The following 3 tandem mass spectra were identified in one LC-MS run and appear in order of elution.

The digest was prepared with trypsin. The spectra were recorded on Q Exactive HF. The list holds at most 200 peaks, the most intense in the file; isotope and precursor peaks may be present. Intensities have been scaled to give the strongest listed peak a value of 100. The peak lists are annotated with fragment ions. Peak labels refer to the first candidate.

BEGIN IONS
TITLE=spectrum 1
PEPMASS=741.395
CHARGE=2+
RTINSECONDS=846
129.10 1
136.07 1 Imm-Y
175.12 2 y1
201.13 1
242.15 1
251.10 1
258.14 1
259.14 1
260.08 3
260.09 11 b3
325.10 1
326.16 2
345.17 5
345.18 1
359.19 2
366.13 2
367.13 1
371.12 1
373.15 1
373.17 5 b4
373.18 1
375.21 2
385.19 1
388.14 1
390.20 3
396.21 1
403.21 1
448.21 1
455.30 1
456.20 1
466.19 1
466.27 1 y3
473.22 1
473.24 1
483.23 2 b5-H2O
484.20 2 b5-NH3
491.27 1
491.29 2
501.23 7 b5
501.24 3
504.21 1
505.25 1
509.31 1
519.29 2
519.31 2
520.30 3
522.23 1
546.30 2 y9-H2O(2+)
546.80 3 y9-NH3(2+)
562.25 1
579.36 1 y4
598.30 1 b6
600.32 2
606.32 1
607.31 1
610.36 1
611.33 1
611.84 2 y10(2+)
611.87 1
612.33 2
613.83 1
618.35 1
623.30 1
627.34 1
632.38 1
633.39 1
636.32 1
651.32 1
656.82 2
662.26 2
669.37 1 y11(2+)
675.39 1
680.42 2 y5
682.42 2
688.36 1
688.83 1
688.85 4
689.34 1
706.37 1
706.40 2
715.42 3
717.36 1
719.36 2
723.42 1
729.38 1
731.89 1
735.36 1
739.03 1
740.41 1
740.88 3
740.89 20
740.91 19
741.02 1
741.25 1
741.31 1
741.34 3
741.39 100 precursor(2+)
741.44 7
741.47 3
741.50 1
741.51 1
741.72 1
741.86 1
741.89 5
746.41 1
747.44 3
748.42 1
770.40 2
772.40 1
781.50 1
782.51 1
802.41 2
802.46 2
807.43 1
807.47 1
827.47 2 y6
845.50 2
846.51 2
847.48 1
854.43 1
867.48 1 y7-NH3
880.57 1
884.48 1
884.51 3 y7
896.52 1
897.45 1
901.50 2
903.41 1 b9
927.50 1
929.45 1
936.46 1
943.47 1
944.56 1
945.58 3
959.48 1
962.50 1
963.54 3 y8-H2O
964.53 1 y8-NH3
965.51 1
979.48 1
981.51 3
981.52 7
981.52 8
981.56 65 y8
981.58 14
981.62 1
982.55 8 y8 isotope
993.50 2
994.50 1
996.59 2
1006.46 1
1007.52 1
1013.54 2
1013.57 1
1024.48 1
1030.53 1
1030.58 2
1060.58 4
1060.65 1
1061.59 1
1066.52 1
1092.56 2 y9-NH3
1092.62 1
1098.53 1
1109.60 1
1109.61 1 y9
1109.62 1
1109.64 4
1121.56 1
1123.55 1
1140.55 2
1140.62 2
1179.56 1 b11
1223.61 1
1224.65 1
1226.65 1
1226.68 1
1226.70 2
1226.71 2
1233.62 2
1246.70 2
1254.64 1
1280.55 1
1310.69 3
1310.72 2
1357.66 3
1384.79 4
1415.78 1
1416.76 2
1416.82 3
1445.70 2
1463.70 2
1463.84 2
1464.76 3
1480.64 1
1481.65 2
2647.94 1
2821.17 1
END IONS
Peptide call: SGDLQPGFTIYKR
Confidence: firm, 99%
Molecular formula: C67H104N18O20; Share of listed intensity explained: 40%; Residues whose order the peaks leave open: S1-G2

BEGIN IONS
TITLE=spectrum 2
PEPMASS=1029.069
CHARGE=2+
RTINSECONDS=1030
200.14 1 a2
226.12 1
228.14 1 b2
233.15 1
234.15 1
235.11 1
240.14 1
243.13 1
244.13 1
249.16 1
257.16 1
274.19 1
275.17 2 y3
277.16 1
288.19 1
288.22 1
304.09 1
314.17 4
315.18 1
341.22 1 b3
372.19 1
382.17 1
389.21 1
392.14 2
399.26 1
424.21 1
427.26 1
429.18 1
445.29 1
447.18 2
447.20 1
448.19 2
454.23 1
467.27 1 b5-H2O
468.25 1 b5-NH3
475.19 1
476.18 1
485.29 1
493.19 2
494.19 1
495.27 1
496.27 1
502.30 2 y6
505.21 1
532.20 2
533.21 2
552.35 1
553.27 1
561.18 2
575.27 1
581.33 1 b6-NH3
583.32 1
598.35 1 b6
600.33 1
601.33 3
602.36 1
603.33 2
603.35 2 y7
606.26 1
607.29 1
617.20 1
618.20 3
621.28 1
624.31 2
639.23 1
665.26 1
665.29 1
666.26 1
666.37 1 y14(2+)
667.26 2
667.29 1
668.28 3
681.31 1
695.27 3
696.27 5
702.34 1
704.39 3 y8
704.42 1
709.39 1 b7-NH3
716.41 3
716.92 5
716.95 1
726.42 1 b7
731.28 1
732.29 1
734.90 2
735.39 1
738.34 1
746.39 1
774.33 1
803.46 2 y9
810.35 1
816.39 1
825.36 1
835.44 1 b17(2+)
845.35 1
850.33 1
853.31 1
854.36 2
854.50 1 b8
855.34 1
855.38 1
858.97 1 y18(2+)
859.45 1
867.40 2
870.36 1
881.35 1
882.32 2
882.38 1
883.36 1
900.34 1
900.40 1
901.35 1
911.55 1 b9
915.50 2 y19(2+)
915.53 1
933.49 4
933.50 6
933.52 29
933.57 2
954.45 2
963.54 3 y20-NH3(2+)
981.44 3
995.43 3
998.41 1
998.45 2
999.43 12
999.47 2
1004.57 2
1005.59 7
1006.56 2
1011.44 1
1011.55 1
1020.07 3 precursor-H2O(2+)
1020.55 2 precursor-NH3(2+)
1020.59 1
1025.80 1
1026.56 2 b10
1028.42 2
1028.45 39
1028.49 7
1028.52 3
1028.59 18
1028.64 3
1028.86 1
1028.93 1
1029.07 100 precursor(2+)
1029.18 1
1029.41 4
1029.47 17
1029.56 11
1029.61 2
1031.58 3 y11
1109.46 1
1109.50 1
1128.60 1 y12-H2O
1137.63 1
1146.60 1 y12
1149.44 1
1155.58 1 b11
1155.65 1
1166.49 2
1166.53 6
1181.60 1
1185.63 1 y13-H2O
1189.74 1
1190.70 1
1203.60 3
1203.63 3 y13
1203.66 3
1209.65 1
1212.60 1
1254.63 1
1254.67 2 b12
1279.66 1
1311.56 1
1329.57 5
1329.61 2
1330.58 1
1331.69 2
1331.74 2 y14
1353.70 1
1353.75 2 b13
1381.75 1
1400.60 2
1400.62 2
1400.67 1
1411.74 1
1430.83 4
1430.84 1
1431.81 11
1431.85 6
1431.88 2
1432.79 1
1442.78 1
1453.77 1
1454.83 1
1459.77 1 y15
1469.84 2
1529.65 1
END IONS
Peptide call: NLLGSLQKGDEVVTTGGIAGK
Confidence: firm, 99%
Molecular formula: C88H153N25O31; Share of listed intensity explained: 29%; Residues whose order the peaks leave open: N1-L2, G4-L6, A19-K21

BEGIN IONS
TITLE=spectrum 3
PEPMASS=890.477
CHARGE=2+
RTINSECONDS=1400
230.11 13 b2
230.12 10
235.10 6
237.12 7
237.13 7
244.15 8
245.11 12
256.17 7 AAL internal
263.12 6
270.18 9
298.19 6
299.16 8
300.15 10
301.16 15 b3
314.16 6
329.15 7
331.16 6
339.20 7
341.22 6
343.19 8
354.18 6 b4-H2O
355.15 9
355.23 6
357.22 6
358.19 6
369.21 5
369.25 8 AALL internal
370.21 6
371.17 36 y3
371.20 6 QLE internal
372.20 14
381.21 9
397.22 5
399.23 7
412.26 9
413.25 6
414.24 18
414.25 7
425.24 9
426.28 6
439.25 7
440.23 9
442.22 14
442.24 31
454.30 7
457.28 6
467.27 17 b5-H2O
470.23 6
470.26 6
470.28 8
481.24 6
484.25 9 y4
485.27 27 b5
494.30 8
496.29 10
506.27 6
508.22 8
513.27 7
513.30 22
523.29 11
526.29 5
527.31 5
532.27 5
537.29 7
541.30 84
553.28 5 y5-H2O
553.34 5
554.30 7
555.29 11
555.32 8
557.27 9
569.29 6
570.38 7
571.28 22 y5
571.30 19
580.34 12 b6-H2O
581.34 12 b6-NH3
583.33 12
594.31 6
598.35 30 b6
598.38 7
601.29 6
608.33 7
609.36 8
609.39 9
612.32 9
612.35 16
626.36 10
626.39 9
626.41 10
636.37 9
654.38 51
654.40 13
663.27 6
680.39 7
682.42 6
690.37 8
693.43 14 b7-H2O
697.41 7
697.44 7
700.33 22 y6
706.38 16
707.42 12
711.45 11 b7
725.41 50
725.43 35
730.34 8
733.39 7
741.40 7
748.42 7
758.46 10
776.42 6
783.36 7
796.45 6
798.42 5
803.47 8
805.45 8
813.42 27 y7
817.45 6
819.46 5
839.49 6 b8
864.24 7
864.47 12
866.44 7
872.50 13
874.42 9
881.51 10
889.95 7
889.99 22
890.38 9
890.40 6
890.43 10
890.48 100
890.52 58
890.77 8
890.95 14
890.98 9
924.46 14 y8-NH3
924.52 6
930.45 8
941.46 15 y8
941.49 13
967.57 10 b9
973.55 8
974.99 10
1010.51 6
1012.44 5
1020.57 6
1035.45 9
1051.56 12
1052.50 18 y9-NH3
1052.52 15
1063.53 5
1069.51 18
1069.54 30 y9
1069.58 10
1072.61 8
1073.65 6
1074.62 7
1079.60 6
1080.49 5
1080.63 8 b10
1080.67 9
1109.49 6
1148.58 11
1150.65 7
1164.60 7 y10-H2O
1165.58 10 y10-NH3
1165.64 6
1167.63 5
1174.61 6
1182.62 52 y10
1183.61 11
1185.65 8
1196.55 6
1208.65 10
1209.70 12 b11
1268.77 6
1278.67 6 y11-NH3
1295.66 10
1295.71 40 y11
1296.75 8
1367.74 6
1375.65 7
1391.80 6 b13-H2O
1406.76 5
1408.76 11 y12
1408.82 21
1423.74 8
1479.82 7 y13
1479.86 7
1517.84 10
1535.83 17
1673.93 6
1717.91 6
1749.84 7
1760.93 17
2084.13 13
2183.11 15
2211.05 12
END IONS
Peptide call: TQAALLLQQLESISQH
Confidence: firm, 99%
Molecular formula: C77H130N22O26; Share of listed intensity explained: 24%; Residues whose order the peaks leave open: T1-Q2, S14-H16